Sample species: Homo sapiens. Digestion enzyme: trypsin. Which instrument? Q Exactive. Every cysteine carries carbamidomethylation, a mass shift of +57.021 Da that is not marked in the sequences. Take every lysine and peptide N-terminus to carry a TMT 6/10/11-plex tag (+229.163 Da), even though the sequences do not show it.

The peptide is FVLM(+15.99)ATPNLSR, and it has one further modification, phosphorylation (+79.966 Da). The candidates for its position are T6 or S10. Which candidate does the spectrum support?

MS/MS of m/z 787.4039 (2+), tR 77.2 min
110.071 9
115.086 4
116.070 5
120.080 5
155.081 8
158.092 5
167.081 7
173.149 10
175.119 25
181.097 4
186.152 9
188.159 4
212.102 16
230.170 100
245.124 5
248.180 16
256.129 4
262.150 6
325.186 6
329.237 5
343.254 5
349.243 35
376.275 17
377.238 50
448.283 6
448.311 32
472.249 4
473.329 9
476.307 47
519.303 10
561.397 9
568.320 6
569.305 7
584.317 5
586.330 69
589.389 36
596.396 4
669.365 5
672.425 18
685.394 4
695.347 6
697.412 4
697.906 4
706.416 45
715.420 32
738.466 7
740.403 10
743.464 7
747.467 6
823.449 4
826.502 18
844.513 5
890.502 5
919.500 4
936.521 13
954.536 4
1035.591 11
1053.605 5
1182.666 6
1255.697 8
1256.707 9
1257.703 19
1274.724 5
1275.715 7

The modified site is T6, giving FVLM(+15.99)AT(+79.97)PNLSR. Ion evidence (y2 at 262.150 and y5 at 586.330) fits T6, not S10.

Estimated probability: 99%
Annotated peaks:
- cleaved tag, 230.17
- y5, 586.33
- b1, 377.24
- b2, 476.31
- b3, 589.39
- a1, 349.24
- a2, 448.31
- y1, 175.12
- b4-CH4SO, 672.43
- PN internal, 212.10
- y7-H3PO4, 740.40
- a3, 561.40
- b5-CH4SO, 743.46
- y5-NH3, 569.31
- y5-H2O, 568.32
- PNL internal, 325.19
- y2, 262.15
- y2-NH3, 245.12
- imm. F, 120.08
- y1-NH3, 158.09
- b6-H3PO4, 890.50
- y6-H3PO4, 669.37
- y4-NH3, 472.25